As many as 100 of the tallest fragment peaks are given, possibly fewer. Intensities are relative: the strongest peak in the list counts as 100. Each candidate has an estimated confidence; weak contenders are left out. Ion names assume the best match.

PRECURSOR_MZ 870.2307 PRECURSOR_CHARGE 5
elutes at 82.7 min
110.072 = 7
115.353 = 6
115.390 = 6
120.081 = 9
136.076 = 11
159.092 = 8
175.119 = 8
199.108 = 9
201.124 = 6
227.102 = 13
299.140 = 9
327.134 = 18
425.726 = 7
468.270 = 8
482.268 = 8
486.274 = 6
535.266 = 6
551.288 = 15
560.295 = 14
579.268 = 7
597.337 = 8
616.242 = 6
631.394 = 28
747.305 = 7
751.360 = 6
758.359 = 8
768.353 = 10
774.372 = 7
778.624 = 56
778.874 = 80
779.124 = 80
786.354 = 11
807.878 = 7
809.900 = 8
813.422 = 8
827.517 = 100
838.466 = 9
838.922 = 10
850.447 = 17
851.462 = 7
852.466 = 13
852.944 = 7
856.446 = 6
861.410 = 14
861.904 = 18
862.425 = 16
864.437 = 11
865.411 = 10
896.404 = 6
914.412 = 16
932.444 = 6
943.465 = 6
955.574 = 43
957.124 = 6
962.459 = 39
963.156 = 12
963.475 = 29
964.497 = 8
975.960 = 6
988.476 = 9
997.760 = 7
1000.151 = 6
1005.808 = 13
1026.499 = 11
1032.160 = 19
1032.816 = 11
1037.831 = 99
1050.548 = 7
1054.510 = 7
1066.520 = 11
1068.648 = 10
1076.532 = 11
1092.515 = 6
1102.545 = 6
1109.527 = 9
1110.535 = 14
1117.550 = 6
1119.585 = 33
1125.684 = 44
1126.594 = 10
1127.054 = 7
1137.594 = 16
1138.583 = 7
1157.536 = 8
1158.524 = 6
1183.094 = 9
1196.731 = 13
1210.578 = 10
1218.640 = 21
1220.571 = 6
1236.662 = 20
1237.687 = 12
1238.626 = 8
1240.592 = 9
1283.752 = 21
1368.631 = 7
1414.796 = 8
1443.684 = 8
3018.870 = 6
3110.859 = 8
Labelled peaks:
y1 +R: 175.119
y4 +C(+57.02)SL: 535.266
y9: 1157.536
y9^2+: 579.268
y16^2+: 932.444
y17^2+ +S: 975.960
y20^3+ +TSL: 751.360
y21^2+ +L: 1183.094
y22^2+ +D: 1240.592
y23^3+ +N: 865.411
y25^3+ +SF: 943.465
y26^3+ +G: 962.459
y28^3+ +PE: 1037.831
b8: 850.447
b8^2+: 425.726
b9^2+ +I: 482.268
b10 +S: 1050.548
b11 +S: 1137.594
b12 +V: 1236.662
y20-H2O^2+: 1117.550
b11-H2O: 1119.585
b11-H2O^2+: 560.295
b12-H2O: 1218.640
imm(H): 110.072
imm(F): 120.081
Leading candidate: VLTLHGNDISSVPEGSFNDLTSLSHLALGTNPLHC(+57.02)DC(+57.02)SLR, probability 90%
Molecular formula: C185H296N54O63S2; Mass error: +2.6 ppm; Backbone bonds with an ion: 16 of 39; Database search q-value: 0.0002; From protein: Slit homolog 3 protein (Slit3, Q9WVB4); Observed mass: 4346.117 Da; Residues the ladder does not order: V1-D8, P13-E14, S16-F17, T21-L23, H25-N31, P32-D36, C37-L39

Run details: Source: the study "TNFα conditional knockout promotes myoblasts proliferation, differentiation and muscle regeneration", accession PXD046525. The analysed material came from Mus musculus. Experimental condition: material: primary myoblasts; genotype: floxed control (Tnf flox); time: 2 days differentiation; extract: cytoplasmic protein fraction. Digestion: trypsin. Instrument: Orbitrap Exploris 480 (fragmentation by HCD).